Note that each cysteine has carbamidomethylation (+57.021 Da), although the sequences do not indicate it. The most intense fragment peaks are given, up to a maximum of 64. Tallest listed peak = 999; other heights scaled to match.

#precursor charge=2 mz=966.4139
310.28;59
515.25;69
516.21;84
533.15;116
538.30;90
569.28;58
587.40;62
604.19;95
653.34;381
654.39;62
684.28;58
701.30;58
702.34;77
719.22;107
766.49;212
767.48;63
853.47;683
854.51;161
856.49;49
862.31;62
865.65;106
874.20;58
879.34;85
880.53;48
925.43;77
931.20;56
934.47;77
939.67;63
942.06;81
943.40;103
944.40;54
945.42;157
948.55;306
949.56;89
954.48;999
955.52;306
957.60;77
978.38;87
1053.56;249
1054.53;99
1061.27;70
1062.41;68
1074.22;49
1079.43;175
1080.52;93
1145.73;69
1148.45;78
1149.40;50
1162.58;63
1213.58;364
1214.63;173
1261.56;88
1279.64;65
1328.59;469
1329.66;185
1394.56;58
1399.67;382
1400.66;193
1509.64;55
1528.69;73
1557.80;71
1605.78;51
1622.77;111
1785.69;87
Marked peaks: y(8)+ 954.48; y(7)+ 853.47; y(11)+ 1328.59; y(12)+ 1399.67; y(5)+ 653.34; y(10)+ 1213.58; y(8)+ isotope 955.52; y(9)+ 1053.56; y(6)+ 766.49; y(12)+ isotope 1400.66; y(11)+ isotope 1329.66; b(10)+ 1079.43; y(10)+ isotope 1214.63; y(7)+ isotope 854.51; b(5)+ 533.15; b(15)+ 1622.77; b(7)+ 719.22; y(15)++ 865.65; y(9)+ isotope 1054.53; b(6)+ 604.19; b(10)+ isotope 1080.52; y(4)+ 538.30; b(12)-H2O+ 1261.56; b(9)+ 978.38; b(16)+ 1785.69; b(8)+ 879.34; b(5)-NH3+ 516.21; b(11)-H2O+ 1148.45; b(7)-NH3+ 702.34; precursor-H2O++ 957.60; y(13)+ 1528.69; b(10)-H2O+ 1061.27; b(5)-H2O+ 515.25; b(12)+ 1279.64; y(6)+ isotope 767.48; b(8)-NH3+ 862.31; y(5)+ isotope 654.39; y(2)+ 310.28; b(13)+ 1394.56; b(7)-H2O+ 701.30; b(14)+ 1509.64; b(15)-NH3+ 1605.78; y(15)-H2O++ 856.49; b(8)+ isotope 880.53
Putative peptide: SDSNEADCVTSLDDIYK [0.99]
Mods: only the fixed ones | Elemental formula: C78H122N20O35S | Monoisotopic mass: 1930.8102 Da | Error: +1.6 ppm | Bond coverage: 14 of 16 | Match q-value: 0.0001 | Measured neutral mass: 1930.813 Da | Stretches of unproven order: S1-D2, S3-N4

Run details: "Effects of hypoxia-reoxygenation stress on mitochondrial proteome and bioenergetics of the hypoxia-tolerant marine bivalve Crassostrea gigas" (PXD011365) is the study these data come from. The specimen is from Magallana gigas. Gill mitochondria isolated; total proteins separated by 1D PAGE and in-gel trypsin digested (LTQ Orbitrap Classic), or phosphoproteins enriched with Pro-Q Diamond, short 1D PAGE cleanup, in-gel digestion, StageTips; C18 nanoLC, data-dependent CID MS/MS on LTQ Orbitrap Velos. Sample conditions: material: gill mitochondria; extract: phosphoprotein-enriched mitochondrial proteins. The protease used was trypsin. Precursors were fragmented using CID. Fragments were measured at unit resolution, so match them within 0.5 m/z.